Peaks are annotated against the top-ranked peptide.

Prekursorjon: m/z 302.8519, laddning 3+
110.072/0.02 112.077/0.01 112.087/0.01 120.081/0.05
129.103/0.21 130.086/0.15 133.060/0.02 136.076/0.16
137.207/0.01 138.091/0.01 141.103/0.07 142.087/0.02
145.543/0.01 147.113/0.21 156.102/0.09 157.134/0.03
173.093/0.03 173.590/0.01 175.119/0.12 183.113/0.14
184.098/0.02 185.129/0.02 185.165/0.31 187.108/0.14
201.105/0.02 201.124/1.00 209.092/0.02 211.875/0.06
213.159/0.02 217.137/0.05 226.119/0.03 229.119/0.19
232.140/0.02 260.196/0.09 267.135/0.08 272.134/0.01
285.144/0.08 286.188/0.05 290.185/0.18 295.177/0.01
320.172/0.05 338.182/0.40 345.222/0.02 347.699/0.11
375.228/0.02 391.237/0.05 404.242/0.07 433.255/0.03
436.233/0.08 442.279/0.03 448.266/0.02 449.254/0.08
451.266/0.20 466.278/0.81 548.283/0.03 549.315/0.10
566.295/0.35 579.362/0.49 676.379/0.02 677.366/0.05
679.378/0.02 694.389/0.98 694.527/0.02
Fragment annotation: 147.113 = y1 +K, 466.278 = y3 +YR, 579.362 = y4 +I, 290.185 = y4(2+), 694.389 = y5 +D, 347.699 = y5(2+), 404.242 = y6(2+) +I, 213.159 = b2 +VI, 129.103 = y1-H2O, 130.086 = y1-NH3, 286.188 = y2-NH3, 448.266 = y3-H2O, 449.254 = y3-NH3, 676.379 = y5-H2O, 677.366 = y5-NH3, 185.165 = a2, 201.124 = int ID-CO, 229.119 = int ID, 320.172 = int YR, 433.255 = int IYR, 548.283 = int DIYR, 112.087 = imm(R-NH3), 136.076 = imm(Y)
Call: VIDIYRK
Assignment confidence: 99%
Formula: C42H71N11O11; Calculated mass: 905.5335 Da; Intensity explained: 67%; Bond coverage: 5 of 6; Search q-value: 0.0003; Species: Clostridioides difficile; Residues the ladder does not order: Y5-R6

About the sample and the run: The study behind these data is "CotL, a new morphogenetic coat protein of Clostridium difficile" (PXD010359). Source organism: Clostridioides difficile 630. Experimental condition: strain: 630; material: spores; extract: total spore proteins, urea 8 M. The peptides result from digestion with trypsin. Fragment spectra were generated by HCD and measured on Q Exactive HF.